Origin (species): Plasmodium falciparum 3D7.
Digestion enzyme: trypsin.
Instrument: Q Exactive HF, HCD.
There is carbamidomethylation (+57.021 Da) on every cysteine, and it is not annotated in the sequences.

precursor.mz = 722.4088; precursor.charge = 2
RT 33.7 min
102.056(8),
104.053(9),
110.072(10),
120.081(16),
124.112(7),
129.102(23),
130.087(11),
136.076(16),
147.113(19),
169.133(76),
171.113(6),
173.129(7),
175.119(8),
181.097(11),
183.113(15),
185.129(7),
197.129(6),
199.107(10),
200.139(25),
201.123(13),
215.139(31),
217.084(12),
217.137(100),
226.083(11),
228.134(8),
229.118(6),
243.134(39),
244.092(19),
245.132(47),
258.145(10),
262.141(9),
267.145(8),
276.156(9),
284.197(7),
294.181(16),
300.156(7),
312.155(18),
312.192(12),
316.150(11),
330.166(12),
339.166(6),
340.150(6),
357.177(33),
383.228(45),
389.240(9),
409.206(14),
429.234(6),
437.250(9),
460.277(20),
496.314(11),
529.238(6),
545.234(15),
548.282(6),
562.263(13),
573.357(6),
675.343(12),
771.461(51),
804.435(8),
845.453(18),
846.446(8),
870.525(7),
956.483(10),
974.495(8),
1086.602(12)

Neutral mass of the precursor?
From (m/z − 1.00728) × 2 we get 1442.803 Da.

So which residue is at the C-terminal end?
It is lysine (K).

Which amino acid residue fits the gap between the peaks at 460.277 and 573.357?
The spacing of 113.080 matches leucine or isoleucine (L/I), whose residue mass is 113.084.

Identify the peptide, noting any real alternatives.
IMLSEVPTIAIEK
Probability: 99%

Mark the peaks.
E immonium (102.056), M immonium (104.053), y_1-18 (129.102), y_1-17 (130.087), y_1 (147.113), a_2 (217.137), b_2 (245.132), y_2-18 (258.145), y_2 (276.156), int PTI-18 (294.181), int LSE-18 (312.155), int PTI (312.192), int SEV (316.150), int LSE (330.166), int PTIA (383.228), y_3 (389.240), int LSEV (429.234), y_4 (460.277), int PTIAI (496.314), y_5 (573.357), y_7 (771.461), y_8 (870.525), y_10 (1086.602)